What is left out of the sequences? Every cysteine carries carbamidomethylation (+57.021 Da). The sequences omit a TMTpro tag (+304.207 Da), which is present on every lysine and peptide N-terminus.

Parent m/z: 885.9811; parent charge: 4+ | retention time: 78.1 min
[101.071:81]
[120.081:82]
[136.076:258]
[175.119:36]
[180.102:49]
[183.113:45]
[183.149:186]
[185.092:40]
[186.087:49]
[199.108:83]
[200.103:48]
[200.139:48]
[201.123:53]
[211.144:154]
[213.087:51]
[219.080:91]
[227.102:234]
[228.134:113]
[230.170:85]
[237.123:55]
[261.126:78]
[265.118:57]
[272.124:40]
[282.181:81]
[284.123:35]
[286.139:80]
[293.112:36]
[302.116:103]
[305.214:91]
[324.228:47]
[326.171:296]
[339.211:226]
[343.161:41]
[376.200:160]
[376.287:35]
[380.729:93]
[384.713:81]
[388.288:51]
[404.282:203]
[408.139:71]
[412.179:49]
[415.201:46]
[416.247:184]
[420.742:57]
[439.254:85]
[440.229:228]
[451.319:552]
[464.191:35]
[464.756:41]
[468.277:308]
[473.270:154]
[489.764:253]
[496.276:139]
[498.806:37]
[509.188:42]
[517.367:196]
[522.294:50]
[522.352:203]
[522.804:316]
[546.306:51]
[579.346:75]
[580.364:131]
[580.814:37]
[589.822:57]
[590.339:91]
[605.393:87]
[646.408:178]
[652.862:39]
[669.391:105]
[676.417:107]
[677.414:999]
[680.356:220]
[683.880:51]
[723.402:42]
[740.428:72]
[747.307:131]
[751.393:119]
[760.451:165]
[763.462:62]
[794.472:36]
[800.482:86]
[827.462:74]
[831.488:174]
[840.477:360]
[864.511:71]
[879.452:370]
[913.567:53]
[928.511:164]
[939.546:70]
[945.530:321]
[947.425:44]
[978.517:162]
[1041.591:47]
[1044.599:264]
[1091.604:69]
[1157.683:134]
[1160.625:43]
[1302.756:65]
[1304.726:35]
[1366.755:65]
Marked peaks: 451.319 y1 +K, 522.352 y2 +A, 669.391 y3 +M[Oxidation], 740.428 y4 +A, 827.462 y5 +S, 928.511 y6 +T, 464.756 y6(2+), 1041.591 y7 +I, 1366.755 y10 +PEV, 683.880 y10(2+), 468.277 b1 +Y, 680.356 b3 +PD, 751.393 b4 +A, 879.452 b5 +Q, 978.517 b6 +V, 1091.604 b7 +I, 605.393 y3-CH4SO, 723.402 y4-NH3, 763.462 y5-CH4SO, 864.511 y6-CH4SO, 1302.756 y10-CH4SO, 1160.625 b8-H2O, 228.134 internal GIG, 284.123 internal PDA, 286.139 internal IGD, 326.171 internal PEV, 343.161 internal GIGD, 412.179 internal PDAQ, 439.254 internal IPEV, 101.071 Q immonium, 136.076 Y immonium, 305.214 cleaved tag
Putative IDs:
  YPDAQVISLGIGDTTEPIPEVITSAM[Oxidation]AK, secure
Mods: oxidation on M26
Chemical formula: C145[13C]14H260N32[15N]4O51S
Monoisotopic mass: 3539.8930 Da
Backbone bonds with an ion: 14 of 27
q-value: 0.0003
Residues whose order the peaks leave open: P2-D3, S8-I18, P19-V21
Further peaks fit a co-eluting peptide: VIENANVIM[Oxidation]ATYEDPLLGDVQVYPEK/4 at m/z 886.97, with 517.367 b2, 580.364 y2, 646.408 b3, 677.414 y3, 760.451 b4, 831.488 b5, 840.477 y4, 939.546 y5, 945.530 b6, 1044.599 b7, 1157.683 b8, 1304.726 b9

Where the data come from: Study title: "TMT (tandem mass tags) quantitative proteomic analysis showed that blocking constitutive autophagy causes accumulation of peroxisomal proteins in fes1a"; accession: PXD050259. Sample origin: Arabidopsis thaliana. Recorded for this sample: material: seedlings; medium: MS solid medium. Protease: trypsin. Mass spectrometer: Q Exactive HF. Fragmentation method: HCD.